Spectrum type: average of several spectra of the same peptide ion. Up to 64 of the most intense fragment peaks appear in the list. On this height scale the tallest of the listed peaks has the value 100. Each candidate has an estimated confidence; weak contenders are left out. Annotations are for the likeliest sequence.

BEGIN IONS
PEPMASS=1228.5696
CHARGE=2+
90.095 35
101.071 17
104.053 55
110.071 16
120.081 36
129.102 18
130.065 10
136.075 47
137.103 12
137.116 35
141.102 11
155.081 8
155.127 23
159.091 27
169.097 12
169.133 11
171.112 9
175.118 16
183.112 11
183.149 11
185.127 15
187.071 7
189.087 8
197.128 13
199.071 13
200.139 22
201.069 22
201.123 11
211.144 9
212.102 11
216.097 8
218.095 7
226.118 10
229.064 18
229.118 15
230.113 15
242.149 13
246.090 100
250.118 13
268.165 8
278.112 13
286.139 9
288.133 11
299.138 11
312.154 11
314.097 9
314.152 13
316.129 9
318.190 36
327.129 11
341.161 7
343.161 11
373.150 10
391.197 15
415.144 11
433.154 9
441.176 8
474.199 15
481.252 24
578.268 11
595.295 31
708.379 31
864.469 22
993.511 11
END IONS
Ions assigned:
- b2, 246.090
- imm(M), 104.053
- imm(Y), 136.075
- y2, 318.190
- y1-H2O, 137.116
- y5, 708.379
- y4, 595.295
- imm(W), 159.091
- y3, 481.252
- y1, 155.127
- y7, 864.469
- b2-NH3, 229.064
- imm(Q), 101.071
- TQ internal, 230.113
- ID internal, 229.118
- LNY internal, 391.197
- b4, 474.199
- NY-CO internal, 250.118
- NY internal, 278.112
- NID internal, 343.161
- ID-CO internal, 201.123
- y4-NH3, 578.268
- TW internal, 288.133
- YY internal, 327.129
- YY-CO internal, 299.138
- y8, 993.511
- TQ-H2O internal, 212.102
- WEG internal, 373.150
- WE internal, 316.129
- DTDT internal, 433.154
- EGV internal, 286.139
- NYY internal, 441.176
- EG internal, 187.071
- a2, 218.095
- b3-H2O, 341.161
ID: MNIDTDTQWATWEGVLNYYK(+8), probability 0.90
Molecular formula: C105[13C]6H158N24[15N]2O35S
Backbone bonds with an ion: 9 of 19
Species: Escherichia coli

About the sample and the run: The sample comes from Escherichia coli. Precursors were fragmented using HCD.